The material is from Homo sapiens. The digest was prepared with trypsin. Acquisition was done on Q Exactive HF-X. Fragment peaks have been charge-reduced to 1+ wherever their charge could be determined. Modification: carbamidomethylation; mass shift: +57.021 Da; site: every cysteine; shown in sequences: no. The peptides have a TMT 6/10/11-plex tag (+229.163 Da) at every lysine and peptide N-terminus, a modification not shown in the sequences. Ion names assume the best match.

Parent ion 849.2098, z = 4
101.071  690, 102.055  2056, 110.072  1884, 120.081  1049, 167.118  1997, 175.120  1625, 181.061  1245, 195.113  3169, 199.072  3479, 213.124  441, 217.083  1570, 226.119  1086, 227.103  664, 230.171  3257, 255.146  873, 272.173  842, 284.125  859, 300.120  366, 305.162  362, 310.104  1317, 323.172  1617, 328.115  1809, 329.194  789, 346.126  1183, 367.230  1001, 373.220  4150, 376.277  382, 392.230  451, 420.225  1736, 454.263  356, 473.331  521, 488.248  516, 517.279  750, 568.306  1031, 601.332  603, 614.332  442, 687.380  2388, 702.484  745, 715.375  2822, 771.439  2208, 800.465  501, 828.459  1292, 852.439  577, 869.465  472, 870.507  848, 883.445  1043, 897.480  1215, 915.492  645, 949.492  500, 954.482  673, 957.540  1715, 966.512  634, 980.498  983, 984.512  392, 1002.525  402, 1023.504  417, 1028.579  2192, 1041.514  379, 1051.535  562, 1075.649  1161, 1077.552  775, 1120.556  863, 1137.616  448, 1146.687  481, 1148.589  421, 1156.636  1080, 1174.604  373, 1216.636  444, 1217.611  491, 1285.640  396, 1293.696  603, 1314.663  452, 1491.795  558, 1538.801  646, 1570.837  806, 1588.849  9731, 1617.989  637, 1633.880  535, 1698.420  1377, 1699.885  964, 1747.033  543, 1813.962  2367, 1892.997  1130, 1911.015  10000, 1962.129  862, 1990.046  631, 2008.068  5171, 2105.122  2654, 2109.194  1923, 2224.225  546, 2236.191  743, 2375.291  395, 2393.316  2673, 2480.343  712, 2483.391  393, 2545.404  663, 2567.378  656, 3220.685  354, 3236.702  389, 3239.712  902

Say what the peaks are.
175.120	y1 +R
702.484	y4 +AVK
1075.649	y7 +PFE
1146.687	y8 +A
1617.989	y10 +NK
1747.033	y11 +E
1962.129	y13 +SQ
2109.194	y14 +F
2224.225	y15 +D
367.230	b1 +H
454.263	b2 +S
568.306	b4 +GG
715.375	b5 +F
828.459	b6 +L
915.492	b7 +S
1002.525	b8 +S
1285.640	b11 +PAD
2375.291	y17-NH3
897.480	b7-H2O
984.512	b8-H2O
687.380	a5
800.465	a6
101.071	imm Q
102.055	imm E
110.072	imm H
120.081	imm F
230.171	whole tag

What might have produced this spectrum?
HSGGFLSSPADFSQENKAPFEAVKR (prob. 0.99)

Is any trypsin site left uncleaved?
The sequence shows 2: after K17 and K24.

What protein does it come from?
Lysine-specific demethylase 3B (KDM3B, Q7LBC6), residues 772 to 796.